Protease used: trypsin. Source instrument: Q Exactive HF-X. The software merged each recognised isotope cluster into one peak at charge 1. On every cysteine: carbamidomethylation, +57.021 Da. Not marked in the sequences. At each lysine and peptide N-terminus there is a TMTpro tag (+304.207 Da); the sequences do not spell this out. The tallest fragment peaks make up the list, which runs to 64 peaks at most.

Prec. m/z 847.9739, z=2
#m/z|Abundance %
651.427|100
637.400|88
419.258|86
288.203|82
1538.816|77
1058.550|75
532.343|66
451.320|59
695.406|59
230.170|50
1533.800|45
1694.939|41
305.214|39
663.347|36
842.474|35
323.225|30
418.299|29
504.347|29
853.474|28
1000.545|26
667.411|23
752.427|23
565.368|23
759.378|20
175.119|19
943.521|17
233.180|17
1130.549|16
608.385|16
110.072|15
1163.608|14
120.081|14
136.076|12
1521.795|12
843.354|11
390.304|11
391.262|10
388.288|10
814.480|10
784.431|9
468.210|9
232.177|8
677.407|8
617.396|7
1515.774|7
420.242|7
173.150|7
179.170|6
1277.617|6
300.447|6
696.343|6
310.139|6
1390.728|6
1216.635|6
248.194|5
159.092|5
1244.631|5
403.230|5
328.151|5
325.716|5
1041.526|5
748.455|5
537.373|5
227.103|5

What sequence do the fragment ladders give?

The precursor has m/z 847.9739 and charge 2+, which gives a neutral mass of 1693.933 Da.

y series from the C-terminal end, starting value H2O + H+ (19.018):
y1 451.320: +432.302 = K(+304.21)
y2 637.400: +186.080 = W
y3 752.427: +115.027 = D
y4 853.474: +101.047 = T
y5 1000.545: +147.071 = F
y6 1163.608: +163.063 = Y
Delta mass, final y ion to intact peptide (MH+): 531.33 = maybe A + R, or L/I + N, or Q + V, after taking off the terminal +304.21; order not shown

Reading from the N-terminal end, the b series starts at a proton (1.007):
b1 419.258: +418.251 = N with the terminal +304.21
b2 532.343: +113.085 = L/I
b3 695.406: +163.063 = Y
b4 842.474: +147.068 = F
b5 943.521: +101.047 = T
b6 1058.550: +115.029 = D
b7 1244.631: +186.081 = W
MH+ less water exceeds the last b ion by 432.30, corresponding to K(+304.21)

Sequence matched: NLYFTDWK (theoretical mass 1693.932 Da). The steps do not tell L from I, so the letters chosen there are not shown by the ladders.

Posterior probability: 0.99
Interpreted peaks: 451.320 y1 | 637.400 y2 | 752.427 y3 | 853.474 y4 | 1000.545 y5 | 1163.608 y6 | 419.258 b1 | 532.343 b2 | 695.406 b3 | 842.474 b4 | 943.521 b5 | 1058.550 b6 | 1244.631 b7 | 1041.526 b6-NH3 | 391.262 a1 | 504.347 a2 | 667.411 a3 | 814.480 a4 | 1216.635 a7 | 1694.939 precursor | 120.081 immonium F | 136.076 immonium Y | 159.092 immonium W | 305.214 intact tag